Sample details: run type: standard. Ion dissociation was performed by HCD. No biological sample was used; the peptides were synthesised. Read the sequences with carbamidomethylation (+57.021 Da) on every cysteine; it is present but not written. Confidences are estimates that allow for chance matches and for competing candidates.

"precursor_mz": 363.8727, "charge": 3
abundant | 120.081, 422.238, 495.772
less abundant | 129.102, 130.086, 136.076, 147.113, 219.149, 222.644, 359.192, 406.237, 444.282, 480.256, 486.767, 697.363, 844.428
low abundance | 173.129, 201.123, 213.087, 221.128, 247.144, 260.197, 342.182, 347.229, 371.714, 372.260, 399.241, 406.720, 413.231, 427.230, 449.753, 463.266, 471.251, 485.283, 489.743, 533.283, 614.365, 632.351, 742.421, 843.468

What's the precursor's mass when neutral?
Take the m/z, subtract 1.00728, multiply what remains by 3, and you get 1088.596 Da.

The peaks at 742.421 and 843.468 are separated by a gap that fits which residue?
gap=101.047; residue=threonine (T); residue mass=101.048

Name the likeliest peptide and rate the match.
VFTQRVPDK
Match confidence: 0.99

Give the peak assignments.
y1 +K	147.113
y3 +PD	359.192
y5 +RV	614.365
y6 +Q	742.421
y6 2+	371.714
y7 +T	843.468
y7 2+	422.238
y8 2+ +F	495.772
b2 +VF	247.144
b5 +TQR	632.351
y1-H2O	129.102
y1-NH3	130.086
y7-H2O 2+	413.231
y8-H2O 2+	486.767
a2	219.149
internal PD	213.087
internal TQRV	485.283
internal FTQR	533.283
imm(F)	120.081